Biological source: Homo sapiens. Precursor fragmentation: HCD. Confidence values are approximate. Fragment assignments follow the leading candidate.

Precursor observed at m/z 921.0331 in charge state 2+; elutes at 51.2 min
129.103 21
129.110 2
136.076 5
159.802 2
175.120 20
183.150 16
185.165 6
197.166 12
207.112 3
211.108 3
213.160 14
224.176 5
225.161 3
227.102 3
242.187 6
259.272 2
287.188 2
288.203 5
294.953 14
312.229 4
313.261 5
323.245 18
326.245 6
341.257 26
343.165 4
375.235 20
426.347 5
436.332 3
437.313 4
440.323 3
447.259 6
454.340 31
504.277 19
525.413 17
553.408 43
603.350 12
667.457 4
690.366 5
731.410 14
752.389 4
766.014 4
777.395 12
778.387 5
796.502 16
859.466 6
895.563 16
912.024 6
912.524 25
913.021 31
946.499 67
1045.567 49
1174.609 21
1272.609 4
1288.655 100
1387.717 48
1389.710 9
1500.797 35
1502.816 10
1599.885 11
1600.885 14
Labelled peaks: 175.120 = y_1, 288.203 = y_2, 375.235 = y_3, 504.277 = y_4, 603.350 = y_5, 731.410 = y_6, 859.466 = y_7, 946.499 = y_8, 1045.567 = y_9, 1174.609 = y_10, 1288.655 = y_11, 1387.717 = y_12, 1500.797 = y_13, 1599.885 = y_14, 242.187 = b_2, 341.257 = b_3, 454.340 = b_4, 553.408 = b_5, 667.457 = b_6, 796.502 = b_7, 895.563 = b_8, 224.176 = b_2-H2O, 225.161 = b_2-NH3, 323.245 = b_3-H2O, 436.332 = b_4-H2O, 437.313 = b_4-NH3, 313.261 = a_3, 426.347 = a_4, 525.413 = a_5, 912.024 = p-H2O++, 912.524 = p-NH3++, 185.165 = int(LV-CO), 213.160 = int(LV), 312.229 = int(VLV), 326.245 = int(LVL), 343.165 = int(VNE), 913.021 = p-NH3++ iso1, 1600.885 = y_14 iso1
Candidates, best first:
1. KLVLVNEVSQQVESLR (confidence 99%)
Modifications: none | Share of listed intensity explained: 83% | Bonds covered: 14 of 15 | Protein match: Small RNA 2'-O-methyltransferase (HENMT1, Q5T8I9) | Protein positions: 268-283 | Neutral mass: 1840.052 Da | Order taken from the database: K1-L2